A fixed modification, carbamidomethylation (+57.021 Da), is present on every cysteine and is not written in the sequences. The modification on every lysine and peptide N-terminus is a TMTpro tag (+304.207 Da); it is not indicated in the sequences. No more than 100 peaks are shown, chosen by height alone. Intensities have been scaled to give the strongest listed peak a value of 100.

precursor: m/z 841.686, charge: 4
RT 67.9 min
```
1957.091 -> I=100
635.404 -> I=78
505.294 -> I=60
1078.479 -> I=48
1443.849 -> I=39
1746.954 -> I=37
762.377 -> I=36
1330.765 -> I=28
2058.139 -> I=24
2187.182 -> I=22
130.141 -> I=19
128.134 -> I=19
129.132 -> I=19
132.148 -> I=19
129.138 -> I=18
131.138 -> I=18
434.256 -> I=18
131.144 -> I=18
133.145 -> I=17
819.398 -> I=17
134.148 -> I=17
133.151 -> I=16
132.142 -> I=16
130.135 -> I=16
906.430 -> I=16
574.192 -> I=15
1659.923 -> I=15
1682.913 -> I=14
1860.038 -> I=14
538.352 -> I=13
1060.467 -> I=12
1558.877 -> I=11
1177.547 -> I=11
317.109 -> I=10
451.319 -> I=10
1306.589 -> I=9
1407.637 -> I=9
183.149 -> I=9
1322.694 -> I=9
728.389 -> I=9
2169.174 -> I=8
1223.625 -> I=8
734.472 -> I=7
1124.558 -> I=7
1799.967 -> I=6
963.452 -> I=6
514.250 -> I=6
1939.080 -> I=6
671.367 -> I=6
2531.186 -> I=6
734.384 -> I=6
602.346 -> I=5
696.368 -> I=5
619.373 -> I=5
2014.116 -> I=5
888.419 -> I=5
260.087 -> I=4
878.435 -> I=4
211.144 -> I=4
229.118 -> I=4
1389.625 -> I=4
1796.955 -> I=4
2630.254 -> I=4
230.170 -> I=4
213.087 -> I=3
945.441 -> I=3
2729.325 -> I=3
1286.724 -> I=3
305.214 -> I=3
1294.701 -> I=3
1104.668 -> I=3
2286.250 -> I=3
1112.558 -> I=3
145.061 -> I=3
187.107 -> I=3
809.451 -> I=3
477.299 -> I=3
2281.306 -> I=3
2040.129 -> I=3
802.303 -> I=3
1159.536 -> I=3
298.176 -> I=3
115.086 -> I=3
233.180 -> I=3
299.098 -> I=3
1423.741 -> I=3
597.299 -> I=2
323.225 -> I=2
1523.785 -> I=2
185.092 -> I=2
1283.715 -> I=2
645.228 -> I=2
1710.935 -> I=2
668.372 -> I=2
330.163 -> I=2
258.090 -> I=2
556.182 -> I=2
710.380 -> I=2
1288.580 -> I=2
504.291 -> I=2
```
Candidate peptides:
- EAPCGSGDVETPLSTDIPERDVVPSK (99%)
PTMs: only the fixed ones | Chemical formula: C131[13C]14H237N33[15N]4O51S | Theoretical neutral mass: 3362.7161 Da | Bonds covered: 23 of 25 | Order not fixed by the main ion series: P18-E19, R20-D21
Annotated peaks: 128.134 -> tag reporter | 129.132 -> tag reporter | 129.138 -> tag reporter | 130.135 -> tag reporter | 130.141 -> tag reporter | 131.138 -> tag reporter | 131.144 -> tag reporter | 132.142 -> tag reporter | 132.148 -> tag reporter | 133.145 -> tag reporter | 133.151 -> tag reporter | 134.148 -> tag reporter | 145.061 -> internal GS | 183.149 -> internal PL-CO | 185.092 -> internal PS | 211.144 -> internal PL | 229.118 -> internal VE | 258.090 -> internal PC | 260.087 -> internal SGD | 298.176 -> internal PLS | 305.214 -> intact tag | 317.109 -> internal GSGD | 330.163 -> internal VET | 434.256 -> b1 | 451.319 -> y1 | 477.299 -> a2 | 505.294 -> b2 | 514.250 -> internal PLSTD | 538.352 -> y2 | 574.192 -> internal PCGSGD | 597.299 -> internal PERDV | 602.346 -> b3 | 635.404 -> y3 | 696.368 -> internal PERDVV | 734.384 -> a4 | 734.472 -> y4 | 762.377 -> b4 | 819.398 -> b5 | 878.435 -> a6 | 888.419 -> b6-H2O | 906.430 -> b6 | 945.441 -> b7-H2O | 963.452 -> b7 | 1060.467 -> b8-H2O | 1078.479 -> b8 | 1104.668 -> y7 | 1159.536 -> b9-H2O | 1177.547 -> b9 | 1288.580 -> b10-H2O | 1306.589 -> b10 | 1330.765 -> y9 | 1389.625 -> b11-H2O | 1407.637 -> b11 | 1443.849 -> y10 | 1558.877 -> y11 | 1659.923 -> y12 | 1746.954 -> y13 | 1860.038 -> y14 | 1939.080 -> y15-H2O | 1957.091 -> y15 | 2040.129 -> y16-H2O | 2058.139 -> y16 | 2169.174 -> y17-H2O | 2187.182 -> y17 | 2286.250 -> y18 | 2531.186 -> b21 | 2630.254 -> b22 | 2729.325 -> b23

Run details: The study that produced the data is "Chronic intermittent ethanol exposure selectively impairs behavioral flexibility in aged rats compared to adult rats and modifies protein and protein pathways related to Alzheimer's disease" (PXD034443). Biological source: Rattus norvegicus. Recorded for this sample: material: hippocampus; time: aged (70 weeks old at start); tmt mix: ethanol gavage and water gavage rats; fraction: 12. The proteins underwent trypsin digestion. The instrument used was Q Exactive HF.